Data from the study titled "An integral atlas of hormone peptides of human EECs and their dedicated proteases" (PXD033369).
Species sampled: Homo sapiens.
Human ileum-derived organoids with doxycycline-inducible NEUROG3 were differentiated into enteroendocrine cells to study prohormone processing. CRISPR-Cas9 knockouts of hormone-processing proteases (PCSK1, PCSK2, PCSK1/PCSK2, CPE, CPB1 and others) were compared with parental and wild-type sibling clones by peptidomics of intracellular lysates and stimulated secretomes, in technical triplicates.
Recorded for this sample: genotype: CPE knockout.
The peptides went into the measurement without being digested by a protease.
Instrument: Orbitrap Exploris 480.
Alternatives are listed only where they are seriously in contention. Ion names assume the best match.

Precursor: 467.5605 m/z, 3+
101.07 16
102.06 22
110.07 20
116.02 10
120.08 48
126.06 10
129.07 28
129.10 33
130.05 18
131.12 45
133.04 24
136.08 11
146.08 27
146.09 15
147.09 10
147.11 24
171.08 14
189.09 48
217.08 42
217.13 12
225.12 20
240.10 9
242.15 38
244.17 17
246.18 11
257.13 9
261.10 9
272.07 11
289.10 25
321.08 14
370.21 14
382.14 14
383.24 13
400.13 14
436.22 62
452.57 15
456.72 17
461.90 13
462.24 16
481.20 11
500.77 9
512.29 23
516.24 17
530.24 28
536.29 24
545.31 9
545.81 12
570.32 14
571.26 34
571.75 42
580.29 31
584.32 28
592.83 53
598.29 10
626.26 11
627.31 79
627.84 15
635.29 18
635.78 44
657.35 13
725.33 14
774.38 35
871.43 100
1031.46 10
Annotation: 147.11 is y_1 +K, 246.18 is y_2 +V, 383.24 is y_3 +H, 512.29 is y_4 +E, 627.31 is y_5 +D, 774.38 is y_6 +F, 871.43 is y_7 +P, 436.22 is y_7++, 1031.46 is y_8 +C[+57.0215], 516.24 is y_8++, 242.15 is b_2 +LQ, 370.21 is b_3 +Q, 530.24 is b_4 +C[+57.0215], 129.10 is y_1-H2O, 571.26 is y_9-H2O++, 571.75 is y_9-NH3++, 635.29 is y_10-H2O++, 635.78 is y_10-NH3++, 225.12 is b_2-NH3, 257.13 is int(QQ), 261.10 is int(QC[+57.0215]-CO), 289.10 is int(QC[+57.0215]), 382.14 is int(DEH), 481.20 is int(DEHV), 626.26 is int(PFDEH), 725.33 is int(PFDEHV), 101.07 is immonium Q, 102.06 is immonium E, 110.07 is immonium H, 120.08 is immonium F, 133.04 is immonium C(cam)
Suggested sequence: LQQC[+57.0215]PFDEHVK (confidence 0.85)
Modifications: carbamidomethylation on C4
Elemental formula: C61H93N17O19S
Monoisotopic mass: 1399.6554 Da
Mass error: +3.0 ppm
Cleavages seen: 9 of 10
Precursor neutral mass: 1399.660 Da